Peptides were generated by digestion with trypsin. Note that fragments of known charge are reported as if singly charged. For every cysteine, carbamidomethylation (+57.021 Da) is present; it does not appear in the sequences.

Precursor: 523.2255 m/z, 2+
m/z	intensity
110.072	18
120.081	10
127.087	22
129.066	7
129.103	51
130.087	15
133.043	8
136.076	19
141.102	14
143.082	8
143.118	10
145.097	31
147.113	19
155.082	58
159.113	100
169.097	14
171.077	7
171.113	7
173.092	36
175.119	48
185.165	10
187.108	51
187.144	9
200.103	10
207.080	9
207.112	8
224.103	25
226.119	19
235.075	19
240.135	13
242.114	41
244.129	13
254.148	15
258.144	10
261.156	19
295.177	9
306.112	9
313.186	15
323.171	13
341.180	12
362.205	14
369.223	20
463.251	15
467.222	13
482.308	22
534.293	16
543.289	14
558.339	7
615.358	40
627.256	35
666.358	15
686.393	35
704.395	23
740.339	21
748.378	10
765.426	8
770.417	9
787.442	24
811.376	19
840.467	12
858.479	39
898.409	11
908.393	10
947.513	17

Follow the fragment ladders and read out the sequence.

Converting the precursor at m/z 523.2255 (2+) to neutral mass gives 1044.436 Da.

y series, reading in from the C-terminus, initial value water plus a proton (19.018):
y1 175.119: +156.101 = R
y3 467.222: +292.103 = possibly E + Y
y4 627.256: +160.034 = C(+57.02)
y5 740.339: +113.083 = L/I
y6 811.376: +71.037 = A
y7 898.409: +87.033 = S
Mass difference, last y ion to MH+: 147.03 = M(+15.99)

The b-ion series, read from the N-terminus, with a start of 1.007 (one proton):
b2 235.075: +234.068 = possibly M(+15.99) + S
b3 306.112: +71.037 = A

What the steps support is M(+15.99)SALC<292.103>R; they leave the rest open. I and L are not distinguished.

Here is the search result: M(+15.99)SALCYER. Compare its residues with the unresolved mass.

292.103: YE, 292.106 by calculation
The peptide's calculated mass is 1044.437 Da.

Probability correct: 0.99
Assigned peaks: 175.12 (y1+); 242.11 (b3-CH4SO+); 627.26 (y4+); 740.34 (y5+); 235.08 (b2+); 136.08 (imm(Y)); 811.38 (y6+); 467.22 (y3+); 898.41 (y7+); 207.08 (a2+); 306.11 (b3+); 133.04 (imm(C(cam))); 171.08 (b2-CH4SO+)